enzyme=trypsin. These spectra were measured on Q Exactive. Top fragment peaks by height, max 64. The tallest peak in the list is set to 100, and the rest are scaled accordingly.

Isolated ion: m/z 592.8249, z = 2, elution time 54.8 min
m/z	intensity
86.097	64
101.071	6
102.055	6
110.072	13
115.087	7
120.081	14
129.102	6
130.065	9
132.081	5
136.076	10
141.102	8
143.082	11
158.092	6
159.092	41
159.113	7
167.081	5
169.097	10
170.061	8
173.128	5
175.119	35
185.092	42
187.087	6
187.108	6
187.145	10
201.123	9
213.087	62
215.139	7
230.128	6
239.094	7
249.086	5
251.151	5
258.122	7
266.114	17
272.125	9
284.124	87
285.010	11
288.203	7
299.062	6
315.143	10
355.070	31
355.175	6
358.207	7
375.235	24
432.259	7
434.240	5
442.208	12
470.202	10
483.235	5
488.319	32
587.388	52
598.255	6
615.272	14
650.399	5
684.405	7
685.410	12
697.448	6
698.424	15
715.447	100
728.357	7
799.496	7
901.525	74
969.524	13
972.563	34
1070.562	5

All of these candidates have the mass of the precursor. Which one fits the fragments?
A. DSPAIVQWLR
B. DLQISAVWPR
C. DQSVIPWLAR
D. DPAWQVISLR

D, namely DPAWQVISLR.

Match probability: 99%
Ion assignments: 715.447 [y(6)]; 284.124 [b(3)]; 901.525 [y(7)]; 86.097 [Imm-L/I]; 213.087 [b(2)]; 587.388 [y(5)]; 185.092 [a(2)]; 159.092 [Imm-W]; 175.119 [y(1)]; 972.563 [y(8)]; 488.319 [y(4)]; 375.235 [y(3)]; 266.114 [b(3)-H2O]; 698.424 [y(6)-NH3]; 442.208 [a(4)]; 315.143 [internal-WQ]; 470.202 [b(4)]; 169.097 [internal-PA]; 201.123 [internal-IS]; 141.102 [internal-PA-CO]; 258.122 [internal-AW]; 358.207 [y(3)-NH3]; 288.203 [y(2)]; 158.092 [y(1)-NH3]; 101.071 [Imm-Q]; 355.175 [internal-PAW]; 230.128 [internal-AW-CO]; 483.235 [internal-PAWQ]; 173.128 [internal-IS-CO]